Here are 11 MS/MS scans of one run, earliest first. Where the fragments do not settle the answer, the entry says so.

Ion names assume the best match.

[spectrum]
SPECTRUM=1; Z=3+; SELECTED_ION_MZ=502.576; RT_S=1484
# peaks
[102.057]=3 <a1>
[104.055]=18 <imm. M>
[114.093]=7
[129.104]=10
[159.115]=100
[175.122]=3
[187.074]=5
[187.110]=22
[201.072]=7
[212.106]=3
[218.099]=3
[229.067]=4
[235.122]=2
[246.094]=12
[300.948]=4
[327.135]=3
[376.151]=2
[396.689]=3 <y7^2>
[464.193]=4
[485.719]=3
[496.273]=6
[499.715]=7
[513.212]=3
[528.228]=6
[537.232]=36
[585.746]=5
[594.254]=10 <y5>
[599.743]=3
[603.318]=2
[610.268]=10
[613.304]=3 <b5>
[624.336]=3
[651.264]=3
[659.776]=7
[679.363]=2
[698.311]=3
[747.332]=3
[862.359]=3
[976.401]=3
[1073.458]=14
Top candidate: ERPTETPTSDNMK 55%

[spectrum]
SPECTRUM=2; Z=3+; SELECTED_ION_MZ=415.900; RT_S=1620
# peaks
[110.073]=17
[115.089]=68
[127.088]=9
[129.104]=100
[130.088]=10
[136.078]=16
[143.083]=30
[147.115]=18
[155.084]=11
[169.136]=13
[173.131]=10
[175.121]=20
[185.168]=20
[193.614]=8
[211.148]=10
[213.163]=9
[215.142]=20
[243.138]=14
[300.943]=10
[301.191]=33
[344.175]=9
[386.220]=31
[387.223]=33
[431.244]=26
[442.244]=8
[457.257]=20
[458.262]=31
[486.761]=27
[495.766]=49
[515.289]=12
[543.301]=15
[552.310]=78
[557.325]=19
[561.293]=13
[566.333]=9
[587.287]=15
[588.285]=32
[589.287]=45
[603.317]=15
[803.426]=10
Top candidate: unassigned

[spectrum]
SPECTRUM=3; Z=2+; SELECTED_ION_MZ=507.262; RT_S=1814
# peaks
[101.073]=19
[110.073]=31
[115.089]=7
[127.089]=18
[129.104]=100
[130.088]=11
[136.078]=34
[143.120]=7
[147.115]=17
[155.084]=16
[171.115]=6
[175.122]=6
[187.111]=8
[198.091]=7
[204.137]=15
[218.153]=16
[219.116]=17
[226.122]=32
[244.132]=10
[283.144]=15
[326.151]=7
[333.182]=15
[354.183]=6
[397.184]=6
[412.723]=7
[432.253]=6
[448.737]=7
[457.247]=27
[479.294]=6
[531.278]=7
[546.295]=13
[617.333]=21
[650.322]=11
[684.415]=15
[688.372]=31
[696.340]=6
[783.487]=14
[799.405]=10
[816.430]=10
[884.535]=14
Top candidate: unknown

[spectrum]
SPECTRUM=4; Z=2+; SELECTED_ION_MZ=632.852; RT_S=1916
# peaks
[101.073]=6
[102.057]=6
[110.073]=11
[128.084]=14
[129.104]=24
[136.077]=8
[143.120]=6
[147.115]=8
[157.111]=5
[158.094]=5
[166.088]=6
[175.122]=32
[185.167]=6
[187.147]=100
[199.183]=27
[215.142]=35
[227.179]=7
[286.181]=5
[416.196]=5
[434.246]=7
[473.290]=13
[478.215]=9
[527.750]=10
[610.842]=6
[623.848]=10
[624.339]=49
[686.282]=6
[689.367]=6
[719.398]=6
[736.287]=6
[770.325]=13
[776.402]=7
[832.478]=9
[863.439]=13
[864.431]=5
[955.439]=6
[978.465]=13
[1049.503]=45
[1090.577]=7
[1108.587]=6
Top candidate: no reliable match

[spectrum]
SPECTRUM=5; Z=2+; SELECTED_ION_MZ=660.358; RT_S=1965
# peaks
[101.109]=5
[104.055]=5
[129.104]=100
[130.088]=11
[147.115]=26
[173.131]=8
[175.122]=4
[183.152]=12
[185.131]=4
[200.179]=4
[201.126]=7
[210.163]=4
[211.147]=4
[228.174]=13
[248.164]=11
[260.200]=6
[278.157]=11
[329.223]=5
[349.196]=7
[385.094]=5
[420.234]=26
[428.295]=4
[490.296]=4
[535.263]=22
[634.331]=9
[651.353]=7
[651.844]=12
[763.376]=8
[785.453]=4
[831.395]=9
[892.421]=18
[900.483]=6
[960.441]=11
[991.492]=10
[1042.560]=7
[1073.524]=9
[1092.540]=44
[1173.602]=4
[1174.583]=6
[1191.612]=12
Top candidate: unassigned

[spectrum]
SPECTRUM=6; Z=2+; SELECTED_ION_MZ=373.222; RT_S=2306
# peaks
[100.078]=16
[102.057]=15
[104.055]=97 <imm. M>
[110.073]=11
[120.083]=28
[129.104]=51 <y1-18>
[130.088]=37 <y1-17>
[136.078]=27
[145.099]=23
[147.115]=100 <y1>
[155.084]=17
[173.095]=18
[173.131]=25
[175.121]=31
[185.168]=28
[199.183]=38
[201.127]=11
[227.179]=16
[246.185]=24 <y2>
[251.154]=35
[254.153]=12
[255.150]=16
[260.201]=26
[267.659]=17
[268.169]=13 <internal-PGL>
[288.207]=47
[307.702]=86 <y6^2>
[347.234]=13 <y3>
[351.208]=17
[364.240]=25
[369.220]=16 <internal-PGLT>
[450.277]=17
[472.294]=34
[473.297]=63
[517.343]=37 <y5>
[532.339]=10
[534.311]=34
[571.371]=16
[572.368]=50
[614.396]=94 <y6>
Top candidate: MPGLTVK 95%
Theoretical neutral mass: 744.4204 Da; Order not fixed by the main ion series: G3-L4

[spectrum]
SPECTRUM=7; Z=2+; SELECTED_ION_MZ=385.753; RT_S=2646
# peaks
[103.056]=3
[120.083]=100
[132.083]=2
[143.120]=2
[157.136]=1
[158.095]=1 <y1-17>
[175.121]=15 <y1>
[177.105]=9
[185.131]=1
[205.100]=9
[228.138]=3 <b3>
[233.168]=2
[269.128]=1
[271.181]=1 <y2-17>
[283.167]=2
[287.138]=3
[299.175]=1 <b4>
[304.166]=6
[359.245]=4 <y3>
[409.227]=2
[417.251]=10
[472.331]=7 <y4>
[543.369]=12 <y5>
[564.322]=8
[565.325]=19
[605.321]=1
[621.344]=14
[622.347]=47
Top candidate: GGIALAIR 90%
Theoretical neutral mass: 769.4810 Da; Order not fixed by the main ion series: G1-I3, A6-I7

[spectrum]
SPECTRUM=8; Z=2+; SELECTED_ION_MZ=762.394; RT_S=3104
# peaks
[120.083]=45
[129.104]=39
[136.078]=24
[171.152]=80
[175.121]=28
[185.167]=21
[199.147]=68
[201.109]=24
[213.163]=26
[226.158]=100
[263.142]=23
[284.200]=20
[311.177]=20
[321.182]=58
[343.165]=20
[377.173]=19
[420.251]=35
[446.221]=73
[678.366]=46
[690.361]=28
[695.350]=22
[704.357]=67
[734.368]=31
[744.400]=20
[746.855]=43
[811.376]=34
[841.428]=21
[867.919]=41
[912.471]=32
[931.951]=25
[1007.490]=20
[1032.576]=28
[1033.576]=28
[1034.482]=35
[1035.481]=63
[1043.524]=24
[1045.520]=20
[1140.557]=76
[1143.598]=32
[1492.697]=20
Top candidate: none found

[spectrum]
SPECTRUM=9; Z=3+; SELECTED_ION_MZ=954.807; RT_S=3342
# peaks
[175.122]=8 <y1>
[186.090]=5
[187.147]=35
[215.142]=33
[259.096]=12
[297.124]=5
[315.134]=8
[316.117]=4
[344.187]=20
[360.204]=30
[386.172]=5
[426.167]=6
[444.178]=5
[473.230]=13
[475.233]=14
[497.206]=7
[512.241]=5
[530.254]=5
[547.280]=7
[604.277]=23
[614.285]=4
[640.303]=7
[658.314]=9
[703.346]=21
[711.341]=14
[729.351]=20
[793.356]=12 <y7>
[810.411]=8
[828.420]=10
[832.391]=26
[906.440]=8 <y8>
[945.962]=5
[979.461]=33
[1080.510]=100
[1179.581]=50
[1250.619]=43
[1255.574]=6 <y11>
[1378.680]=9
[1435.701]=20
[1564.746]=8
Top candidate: LATNKVEC[+57.0215]LYNTTVDSFISDQSNSR 55%

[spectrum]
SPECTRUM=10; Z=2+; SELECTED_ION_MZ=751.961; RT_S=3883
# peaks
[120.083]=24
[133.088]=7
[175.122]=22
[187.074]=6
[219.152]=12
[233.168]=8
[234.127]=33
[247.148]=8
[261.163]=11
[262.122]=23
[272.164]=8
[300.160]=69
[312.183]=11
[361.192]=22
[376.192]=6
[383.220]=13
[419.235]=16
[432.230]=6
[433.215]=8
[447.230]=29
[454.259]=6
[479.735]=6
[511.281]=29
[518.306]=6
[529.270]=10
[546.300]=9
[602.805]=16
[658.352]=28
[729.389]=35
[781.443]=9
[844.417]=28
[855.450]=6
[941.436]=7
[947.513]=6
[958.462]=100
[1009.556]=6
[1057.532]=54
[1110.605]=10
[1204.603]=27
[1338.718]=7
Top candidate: none found

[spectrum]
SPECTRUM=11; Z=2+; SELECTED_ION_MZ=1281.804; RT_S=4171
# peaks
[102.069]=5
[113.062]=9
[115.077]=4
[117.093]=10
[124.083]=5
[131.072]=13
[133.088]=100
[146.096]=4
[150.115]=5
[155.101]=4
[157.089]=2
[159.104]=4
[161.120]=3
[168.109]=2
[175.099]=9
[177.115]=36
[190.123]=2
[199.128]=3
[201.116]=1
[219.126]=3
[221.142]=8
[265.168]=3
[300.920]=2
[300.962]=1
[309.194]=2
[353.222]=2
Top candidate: not identified

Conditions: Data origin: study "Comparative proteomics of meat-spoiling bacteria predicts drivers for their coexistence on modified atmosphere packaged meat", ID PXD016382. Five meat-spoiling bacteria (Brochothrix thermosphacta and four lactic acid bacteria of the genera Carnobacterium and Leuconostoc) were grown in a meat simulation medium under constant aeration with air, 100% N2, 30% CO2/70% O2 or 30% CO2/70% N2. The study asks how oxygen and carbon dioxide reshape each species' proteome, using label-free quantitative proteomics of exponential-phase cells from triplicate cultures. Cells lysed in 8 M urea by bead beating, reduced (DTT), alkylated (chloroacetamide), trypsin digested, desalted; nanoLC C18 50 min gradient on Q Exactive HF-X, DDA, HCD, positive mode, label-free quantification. The enzyme used for digestion was trypsin. The spectra come from Q Exactive HF-X, and fragmentation was by HCD.